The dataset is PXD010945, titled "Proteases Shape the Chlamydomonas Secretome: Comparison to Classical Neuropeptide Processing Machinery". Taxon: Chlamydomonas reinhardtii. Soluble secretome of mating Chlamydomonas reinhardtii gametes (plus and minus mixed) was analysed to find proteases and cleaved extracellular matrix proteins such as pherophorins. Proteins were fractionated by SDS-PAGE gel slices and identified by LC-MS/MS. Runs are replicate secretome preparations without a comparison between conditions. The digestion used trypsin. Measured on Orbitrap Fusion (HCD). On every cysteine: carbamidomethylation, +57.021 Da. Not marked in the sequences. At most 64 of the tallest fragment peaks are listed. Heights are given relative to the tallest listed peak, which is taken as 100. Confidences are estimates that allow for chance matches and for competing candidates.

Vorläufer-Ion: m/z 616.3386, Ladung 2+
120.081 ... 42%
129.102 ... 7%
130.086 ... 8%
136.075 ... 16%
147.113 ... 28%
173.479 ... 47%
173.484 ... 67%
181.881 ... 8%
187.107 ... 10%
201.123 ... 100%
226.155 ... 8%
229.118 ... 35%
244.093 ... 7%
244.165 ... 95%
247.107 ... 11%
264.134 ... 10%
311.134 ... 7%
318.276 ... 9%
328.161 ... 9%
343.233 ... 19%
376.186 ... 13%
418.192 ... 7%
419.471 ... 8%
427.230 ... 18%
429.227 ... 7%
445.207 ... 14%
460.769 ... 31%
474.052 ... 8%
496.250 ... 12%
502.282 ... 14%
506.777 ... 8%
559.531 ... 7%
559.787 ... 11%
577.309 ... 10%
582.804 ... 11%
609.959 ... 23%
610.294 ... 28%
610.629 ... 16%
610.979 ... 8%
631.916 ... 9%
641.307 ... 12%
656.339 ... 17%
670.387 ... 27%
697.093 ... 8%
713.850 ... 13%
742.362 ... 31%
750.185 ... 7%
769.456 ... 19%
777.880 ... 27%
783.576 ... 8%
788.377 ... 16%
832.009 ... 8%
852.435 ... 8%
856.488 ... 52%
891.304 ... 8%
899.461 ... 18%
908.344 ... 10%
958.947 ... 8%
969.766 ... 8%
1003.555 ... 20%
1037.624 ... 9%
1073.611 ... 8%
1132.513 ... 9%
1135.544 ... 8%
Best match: DLFSVQQAVPK
Posterior probability: 99%
Elemental formula: C56H90N14O17 | Precursor mass error: +1.5 ppm | Share of listed intensity explained: 46% | Backbone bonds with an ion: 7 of 10 | Source protein: indole-3-glycerol-phosphate synthase (CHLRE_13g575800v5, A0A2K3D004) | Taxon: Chlamydomonas reinhardtii | Measured neutral mass: 1230.663 Da
Fragment annotation:
- imm F, 120.08
- y1-H2O, 129.10
- y1-NH3, 130.09
- y1, 147.11
- internal SV, 187.11
- a2, 201.12
- y2-H2O, 226.16
- b2, 229.12
- y2, 244.17
- internal QQA, 328.16
- y3, 343.23
- b3, 376.19
- internal VQQA, 427.23
- b4-H2O, 445.21
- y9++, 502.28
- y6, 670.39
- y7, 769.46
- y8, 856.49
- y9, 1003.56